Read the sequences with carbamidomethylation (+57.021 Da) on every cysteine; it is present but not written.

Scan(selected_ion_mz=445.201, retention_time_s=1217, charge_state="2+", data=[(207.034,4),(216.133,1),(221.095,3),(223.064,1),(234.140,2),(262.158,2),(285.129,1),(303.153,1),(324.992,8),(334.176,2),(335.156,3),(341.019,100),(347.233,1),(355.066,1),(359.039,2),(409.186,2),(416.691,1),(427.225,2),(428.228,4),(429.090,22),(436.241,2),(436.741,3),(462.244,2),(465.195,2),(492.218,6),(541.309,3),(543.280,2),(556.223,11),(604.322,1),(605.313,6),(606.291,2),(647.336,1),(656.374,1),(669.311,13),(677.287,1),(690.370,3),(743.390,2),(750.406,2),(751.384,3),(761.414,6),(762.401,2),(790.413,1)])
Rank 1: GYIM(ox)M(ox)SR
Certainty: strong
Molecular formula: C36H60N10O12S2
Explained intensity: 17%
Bonds covered: 4 of 6
Protein's organism: Oncorhynchus mykiss
Residues the ladder does not order: M5-R7
Peak annotations: y(3) +M(ox)SR = 409.186, y(4) +M(ox) = 556.223, y(5) +I = 669.311, y(5)^2 = 335.156, y(6)^2 +Y = 416.691, b(2) +GY = 221.095, b(3) +I = 334.176, y(5)-CH4SO = 605.313

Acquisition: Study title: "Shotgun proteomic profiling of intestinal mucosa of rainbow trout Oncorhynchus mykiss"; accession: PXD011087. Species: Oncorhynchus mykiss. Conditions of this sample: material: posterior intestinal mucosa; treatment: Yersinia ruckeri biotype 2 (A7959-11) bath exposure; time: 3 days post exposure; extract: FASP tryptic digest. Proteolytic enzyme: trypsin. Data acquired on TripleTOF 5600.